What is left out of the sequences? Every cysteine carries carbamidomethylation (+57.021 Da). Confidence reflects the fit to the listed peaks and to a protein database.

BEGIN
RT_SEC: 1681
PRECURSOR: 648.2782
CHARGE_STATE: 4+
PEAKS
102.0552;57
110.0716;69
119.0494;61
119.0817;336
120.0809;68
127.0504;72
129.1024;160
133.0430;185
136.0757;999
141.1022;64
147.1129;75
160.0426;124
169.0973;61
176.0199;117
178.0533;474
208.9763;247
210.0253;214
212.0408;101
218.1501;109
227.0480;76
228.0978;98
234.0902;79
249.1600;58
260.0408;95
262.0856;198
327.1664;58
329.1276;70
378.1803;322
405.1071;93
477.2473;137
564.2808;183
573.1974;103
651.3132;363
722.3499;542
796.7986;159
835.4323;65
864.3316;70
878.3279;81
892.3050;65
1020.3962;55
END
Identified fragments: 102.06 (Imm-E) | 110.07 (Imm-H) | 120.08 (Imm-F) | 129.10 (y(1)-H2O) | 133.04 (Imm-C(cam)) | 136.08 (Imm-Y) | 141.10 (int(PA-CO)) | 147.11 (y(1)) | 169.10 (int(PA)) | 218.15 (y(2)) | 234.09 (a(2)) | 262.09 (b(2)) | 329.13 (int(PAC)) | 378.18 (y(3)) | 405.11 (int(CED)) | 477.25 (y(4)) | 564.28 (y(5)) | 573.20 (int(PACED)) | 651.31 (y(6)) | 722.35 (y(7)) | 796.80 (b(13)^2) | 835.43 (y(8)) | 878.33 (b(14)^2) | 892.31 (b(7)) | 1020.40 (b(8))
Interpretation: TCGFCHEKPACEDYIASSVCAK 99%
Mods: only the fixed ones
Molecular formula: C107H164N30O37S4
Calculated monoisotopic mass: 2589.0757 Da
Explained intensity: 66%
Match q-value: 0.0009
Protein: VWFA domain-containing protein (BOX15_Mlig022224g1, A0A267GJ37)
Protein positions: 1119-1140
Order taken from the database: T1-C2, G3-E7, P9-D13

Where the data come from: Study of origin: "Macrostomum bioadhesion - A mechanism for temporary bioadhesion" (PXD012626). Sample: Macrostomum lignano. Sample details: strain: DV1; material: adhesive footprints. Protease for the digest: trypsin. Fragment spectra were generated by HCD and measured on Q Exactive.